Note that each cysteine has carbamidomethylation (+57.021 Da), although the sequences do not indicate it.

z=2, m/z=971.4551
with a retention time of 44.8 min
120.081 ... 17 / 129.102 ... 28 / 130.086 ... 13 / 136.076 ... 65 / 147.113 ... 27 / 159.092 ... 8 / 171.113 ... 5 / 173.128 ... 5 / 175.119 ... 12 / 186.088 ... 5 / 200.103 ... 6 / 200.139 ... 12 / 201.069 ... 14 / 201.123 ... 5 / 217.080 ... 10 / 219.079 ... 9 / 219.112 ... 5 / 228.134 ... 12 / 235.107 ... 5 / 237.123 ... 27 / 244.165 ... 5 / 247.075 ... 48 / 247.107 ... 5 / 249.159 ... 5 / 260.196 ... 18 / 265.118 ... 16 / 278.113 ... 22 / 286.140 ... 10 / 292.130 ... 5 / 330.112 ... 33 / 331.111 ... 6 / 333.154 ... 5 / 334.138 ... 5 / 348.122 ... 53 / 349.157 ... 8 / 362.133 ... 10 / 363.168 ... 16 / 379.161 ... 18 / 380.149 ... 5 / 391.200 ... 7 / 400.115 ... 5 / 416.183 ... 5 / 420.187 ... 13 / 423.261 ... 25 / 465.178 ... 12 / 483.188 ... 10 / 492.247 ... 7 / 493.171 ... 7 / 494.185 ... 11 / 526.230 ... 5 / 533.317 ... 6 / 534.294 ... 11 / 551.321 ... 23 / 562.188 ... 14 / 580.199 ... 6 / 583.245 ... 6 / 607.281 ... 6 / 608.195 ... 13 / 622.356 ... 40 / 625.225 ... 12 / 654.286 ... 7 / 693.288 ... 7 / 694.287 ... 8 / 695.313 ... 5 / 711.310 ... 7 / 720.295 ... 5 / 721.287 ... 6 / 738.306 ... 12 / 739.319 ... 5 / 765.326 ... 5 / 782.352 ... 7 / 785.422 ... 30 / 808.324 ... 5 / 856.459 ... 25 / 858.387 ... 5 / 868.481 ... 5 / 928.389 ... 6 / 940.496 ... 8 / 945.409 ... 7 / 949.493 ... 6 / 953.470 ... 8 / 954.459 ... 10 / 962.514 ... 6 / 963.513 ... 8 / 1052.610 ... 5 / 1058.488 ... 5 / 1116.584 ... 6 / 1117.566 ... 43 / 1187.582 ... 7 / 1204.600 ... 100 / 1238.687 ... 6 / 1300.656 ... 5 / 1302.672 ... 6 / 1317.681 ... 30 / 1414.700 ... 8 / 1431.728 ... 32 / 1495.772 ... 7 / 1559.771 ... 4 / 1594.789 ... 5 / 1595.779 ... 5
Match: MDTYNLSFNAYAQYLK, firm, 99%
Molecular formula: C89H128N20O27S; Mass error: -1.1 ppm; Explained intensity: 75%; Bond coverage: 13 of 15
Matched peaks: y1 147.113 | y2 260.196 | y3 423.261 | y4 551.321 | y5 622.356 | y6 785.422 | y7 856.459 | y9 1117.566 | y10 1204.600 | y11 1317.681 | y12 1431.728 | y13 1594.789 | b2 247.075 | b3 348.122 | b5 625.225 | b6 738.306 | y1-18 129.102 | y1-17 130.086 | y4-17 534.294 | y8-17 953.470 | y10-17 1187.582 | y11-17 1300.656 | y12-17 1414.700 | b3-18 330.112 | b4-18 493.171 | b6-18 720.295 | b6-17 721.287 | b7-17 808.324 | a2 219.079 | LS-28 internal 173.128 | NA internal 186.088 | AQ internal 200.103 | NL-28 internal 200.139 | LS internal 201.123 | DT internal 217.080 | NL internal 228.134 | SF internal 235.107 | TY-28 internal 237.123 | TY-18 internal 247.107 | TY internal 265.118 | YN internal 278.113 | QY internal 292.130 | FNA internal 333.154 | YAQ internal 363.168 | TYN internal 379.161 | YNL internal 391.200 | SFNA internal 420.187 | TYNL internal 492.247 | DTYN internal 494.185 | YAQY internal 526.230 | Imm-F 120.081 | Imm-Y 136.076 | y13 M+1 1595.779

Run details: The digest was prepared with trypsin. Instrument and fragmentation method: Q Exactive HF, HCD.